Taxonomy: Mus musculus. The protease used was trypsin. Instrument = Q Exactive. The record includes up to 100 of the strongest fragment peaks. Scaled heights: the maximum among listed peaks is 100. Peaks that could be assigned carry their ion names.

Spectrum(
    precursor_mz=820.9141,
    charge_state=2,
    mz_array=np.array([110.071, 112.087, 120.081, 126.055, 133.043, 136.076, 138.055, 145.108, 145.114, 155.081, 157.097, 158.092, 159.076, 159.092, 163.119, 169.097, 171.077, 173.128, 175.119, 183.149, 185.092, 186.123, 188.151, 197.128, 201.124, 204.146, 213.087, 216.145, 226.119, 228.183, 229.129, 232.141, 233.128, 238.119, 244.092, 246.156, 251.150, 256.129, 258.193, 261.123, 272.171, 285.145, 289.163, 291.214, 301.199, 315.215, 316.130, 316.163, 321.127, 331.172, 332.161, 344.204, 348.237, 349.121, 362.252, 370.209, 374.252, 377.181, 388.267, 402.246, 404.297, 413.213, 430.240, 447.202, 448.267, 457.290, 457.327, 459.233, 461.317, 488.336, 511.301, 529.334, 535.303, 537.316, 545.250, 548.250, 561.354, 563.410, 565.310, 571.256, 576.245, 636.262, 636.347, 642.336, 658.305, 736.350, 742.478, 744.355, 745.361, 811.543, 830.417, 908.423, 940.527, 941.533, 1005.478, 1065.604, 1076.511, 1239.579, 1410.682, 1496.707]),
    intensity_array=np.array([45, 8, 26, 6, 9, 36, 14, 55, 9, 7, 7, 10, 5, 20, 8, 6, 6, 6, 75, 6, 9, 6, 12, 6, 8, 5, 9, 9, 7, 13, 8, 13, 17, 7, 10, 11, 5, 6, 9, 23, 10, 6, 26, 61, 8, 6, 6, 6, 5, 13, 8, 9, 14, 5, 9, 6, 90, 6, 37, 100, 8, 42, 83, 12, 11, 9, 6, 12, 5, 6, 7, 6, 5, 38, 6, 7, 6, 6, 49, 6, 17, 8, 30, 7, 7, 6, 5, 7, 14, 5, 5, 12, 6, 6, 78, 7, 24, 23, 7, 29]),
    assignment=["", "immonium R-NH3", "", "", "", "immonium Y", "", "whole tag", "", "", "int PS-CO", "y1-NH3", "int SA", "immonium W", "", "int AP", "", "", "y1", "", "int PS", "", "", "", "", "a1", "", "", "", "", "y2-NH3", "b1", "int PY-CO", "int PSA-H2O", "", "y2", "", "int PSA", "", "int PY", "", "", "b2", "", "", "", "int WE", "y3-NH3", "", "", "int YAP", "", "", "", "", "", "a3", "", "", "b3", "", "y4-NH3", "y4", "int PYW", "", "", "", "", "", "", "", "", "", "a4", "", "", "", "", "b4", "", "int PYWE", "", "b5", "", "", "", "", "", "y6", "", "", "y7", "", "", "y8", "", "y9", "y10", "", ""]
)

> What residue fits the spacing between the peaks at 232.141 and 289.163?
Gap 57.022: glycine (G), residue mass 57.021.

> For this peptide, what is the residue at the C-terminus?
R, that is, arginine.

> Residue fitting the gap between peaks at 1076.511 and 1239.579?
The interval measures 163.068 and matches tyrosine (Y), residue mass 163.063.

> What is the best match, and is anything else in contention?
1. [+144.1021]-SGLYAPYWEPSAR | 99%

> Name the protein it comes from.
Glycerol kinase 2 (Gk2, Q9WU65), residues 365 to 377; the same sequence is also encoded elsewhere (other genes: 1).

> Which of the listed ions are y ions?
y1, y2, y4, y6, y7, y8, y9 and y10.